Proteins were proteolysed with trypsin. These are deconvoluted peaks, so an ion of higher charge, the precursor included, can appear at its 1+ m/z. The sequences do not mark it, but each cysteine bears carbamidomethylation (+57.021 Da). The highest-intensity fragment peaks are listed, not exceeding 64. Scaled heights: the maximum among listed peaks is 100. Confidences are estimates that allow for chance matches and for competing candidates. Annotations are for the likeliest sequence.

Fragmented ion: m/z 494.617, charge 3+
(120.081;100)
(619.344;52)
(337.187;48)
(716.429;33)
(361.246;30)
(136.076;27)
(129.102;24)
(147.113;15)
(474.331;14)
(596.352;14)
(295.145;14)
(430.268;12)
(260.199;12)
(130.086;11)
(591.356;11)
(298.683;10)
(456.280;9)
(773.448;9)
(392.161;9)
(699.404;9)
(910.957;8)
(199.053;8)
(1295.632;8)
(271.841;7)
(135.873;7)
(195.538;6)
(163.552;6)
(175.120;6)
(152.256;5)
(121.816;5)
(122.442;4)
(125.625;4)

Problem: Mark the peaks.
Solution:
mz,ion
147.11,y1
260.20,y2
361.25,y3
474.33,y4
716.43,y6
456.28,b4
619.34,b5
129.10,y1-H2O
130.09,y1-NH3
699.40,y6-NH3
120.08,imm F
136.08,imm Y

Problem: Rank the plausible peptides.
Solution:
- KIVDYFNQITLK (99%)

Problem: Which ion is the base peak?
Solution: The peak at m/z 120.081 is the ion imm F, which here means the immonium ion of phenylalanine.

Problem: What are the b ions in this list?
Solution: b4 and b5.

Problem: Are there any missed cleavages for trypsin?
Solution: After K1; 1 in total.